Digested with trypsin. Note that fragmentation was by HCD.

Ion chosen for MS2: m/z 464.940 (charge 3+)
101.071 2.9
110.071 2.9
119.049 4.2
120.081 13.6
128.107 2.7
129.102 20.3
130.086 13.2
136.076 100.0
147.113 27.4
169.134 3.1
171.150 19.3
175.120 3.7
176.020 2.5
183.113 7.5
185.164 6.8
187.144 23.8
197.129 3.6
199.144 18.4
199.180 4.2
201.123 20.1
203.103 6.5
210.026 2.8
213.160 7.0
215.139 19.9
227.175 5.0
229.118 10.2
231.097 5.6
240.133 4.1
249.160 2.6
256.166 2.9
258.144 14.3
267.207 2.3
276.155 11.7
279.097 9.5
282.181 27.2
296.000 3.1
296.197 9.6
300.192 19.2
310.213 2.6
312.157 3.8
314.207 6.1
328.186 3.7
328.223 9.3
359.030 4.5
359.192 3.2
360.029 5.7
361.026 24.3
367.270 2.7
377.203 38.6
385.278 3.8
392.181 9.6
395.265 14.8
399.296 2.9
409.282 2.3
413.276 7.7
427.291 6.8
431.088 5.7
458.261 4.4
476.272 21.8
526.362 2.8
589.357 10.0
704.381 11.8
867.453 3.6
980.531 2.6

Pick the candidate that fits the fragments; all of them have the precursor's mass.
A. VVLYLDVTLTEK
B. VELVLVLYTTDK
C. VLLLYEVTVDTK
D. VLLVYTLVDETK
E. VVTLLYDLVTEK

VVTLLYDLVTEK, choice E.

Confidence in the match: 0.99
Assigned peaks:
147.113 y_1
276.155 y_2
377.203 y_3
476.272 y_4
589.357 y_5
704.381 y_6
867.453 y_7
980.531 y_8
199.144 b_2
300.192 b_3
413.276 b_4
526.362 b_5
129.102 y_1-H2O
130.086 y_1-NH3
258.144 y_2-H2O
359.192 y_3-H2O
458.261 y_4-H2O
282.181 b_3-H2O
395.265 b_4-H2O
171.150 a_2
385.278 a_4
183.113 int VT-H2O
185.164 int LV-CO
187.144 int TL-CO
197.129 int TL-H2O
199.180 int LL-CO
201.123 int VT
203.103 int TE-CO
213.160 int LV
215.139 int TL
227.175 int LL
229.118 int DL
231.097 int TE
279.097 int YD
296.197 int VTL-H2O
310.213 int TLL-H2O
314.207 int VTL
328.186 int DLV
328.223 int TLL
392.181 int LYD
427.291 int VTLL
136.076 imm Y